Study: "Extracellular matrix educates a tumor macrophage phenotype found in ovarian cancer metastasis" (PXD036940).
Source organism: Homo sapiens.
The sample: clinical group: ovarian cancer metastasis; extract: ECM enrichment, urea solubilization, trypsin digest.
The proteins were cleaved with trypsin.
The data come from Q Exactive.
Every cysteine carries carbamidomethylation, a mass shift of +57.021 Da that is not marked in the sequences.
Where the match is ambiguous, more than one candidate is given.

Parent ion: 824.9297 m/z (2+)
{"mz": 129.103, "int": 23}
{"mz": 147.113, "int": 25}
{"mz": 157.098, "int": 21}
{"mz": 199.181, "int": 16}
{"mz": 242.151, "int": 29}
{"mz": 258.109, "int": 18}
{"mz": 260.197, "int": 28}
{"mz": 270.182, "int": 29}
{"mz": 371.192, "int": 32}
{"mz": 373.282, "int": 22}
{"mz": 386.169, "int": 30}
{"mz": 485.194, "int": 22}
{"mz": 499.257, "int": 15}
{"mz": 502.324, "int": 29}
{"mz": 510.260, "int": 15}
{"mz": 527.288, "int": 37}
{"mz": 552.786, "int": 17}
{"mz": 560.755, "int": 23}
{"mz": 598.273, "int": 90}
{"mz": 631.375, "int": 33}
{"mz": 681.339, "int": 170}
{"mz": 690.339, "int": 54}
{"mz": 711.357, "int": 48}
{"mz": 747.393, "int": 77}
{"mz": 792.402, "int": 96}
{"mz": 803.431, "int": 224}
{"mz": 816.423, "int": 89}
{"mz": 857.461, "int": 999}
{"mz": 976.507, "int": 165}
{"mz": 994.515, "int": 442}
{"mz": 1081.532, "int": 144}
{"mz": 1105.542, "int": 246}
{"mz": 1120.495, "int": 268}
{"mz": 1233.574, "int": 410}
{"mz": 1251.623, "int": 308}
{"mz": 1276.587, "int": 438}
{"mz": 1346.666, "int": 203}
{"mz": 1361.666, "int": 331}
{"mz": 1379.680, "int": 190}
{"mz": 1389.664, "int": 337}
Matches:
1. [Carbamyl]-LIQEQHPEEELIK (85%)
Elemental formula: C72H117N19O25
Monoisotopic mass: 1647.8468 Da
Share of listed intensity explained: 76%
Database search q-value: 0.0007
From protein: Spectrin alpha chain, non-erythrocytic 1 (SPTAN1, Q13813)
Residues: 215-227
Taxon: Homo sapiens
Measured neutral mass: 1647.845 Da
Order not fixed by the main ion series: P7-E8
Fragment matches:
{"mz": 129.103, "int": 23} <a1>
{"mz": 147.113, "int": 25} <y1>
{"mz": 157.098, "int": 21} <b1>
{"mz": 199.181, "int": 16} <?>
{"mz": 242.151, "int": 29} <IQ internal>
{"mz": 258.109, "int": 18} <QE internal>
{"mz": 260.197, "int": 28} <y2>
{"mz": 270.182, "int": 29} <b2>
{"mz": 371.192, "int": 32} <IQE internal>
{"mz": 373.282, "int": 22} <y3>
{"mz": 386.169, "int": 30} <QEQ internal>
{"mz": 485.194, "int": 22} <?>
{"mz": 499.257, "int": 15} <?>
{"mz": 502.324, "int": 29} <y4>
{"mz": 510.260, "int": 15} <b4-NH3>
{"mz": 527.288, "int": 37} <b4>
{"mz": 552.786, "int": 17} <y9-H2O++>
{"mz": 560.755, "int": 23} <?>
{"mz": 598.273, "int": 90} <PEEEL internal>
{"mz": 631.375, "int": 33} <y5>
{"mz": 681.339, "int": 170} <y11-H2O++>
{"mz": 690.339, "int": 54} <y11++>
{"mz": 711.357, "int": 48} <PEEELI internal>
{"mz": 747.393, "int": 77} <?>
{"mz": 792.402, "int": 96} <b6>
{"mz": 803.431, "int": 224} <?>
{"mz": 816.423, "int": 89} <parent-NH3++>
{"mz": 857.461, "int": 999} <y7>
{"mz": 976.507, "int": 165} <y8-H2O>
{"mz": 994.515, "int": 442} <y8>
{"mz": 1081.532, "int": 144} <?>
{"mz": 1105.542, "int": 246} <y9-NH3>
{"mz": 1120.495, "int": 268} <?>
{"mz": 1233.574, "int": 410} <?>
{"mz": 1251.623, "int": 308} <y10>
{"mz": 1276.587, "int": 438} <b10>
{"mz": 1346.666, "int": 203} <?>
{"mz": 1361.666, "int": 331} <y11-H2O>
{"mz": 1379.680, "int": 190} <y11>
{"mz": 1389.664, "int": 337} <b11>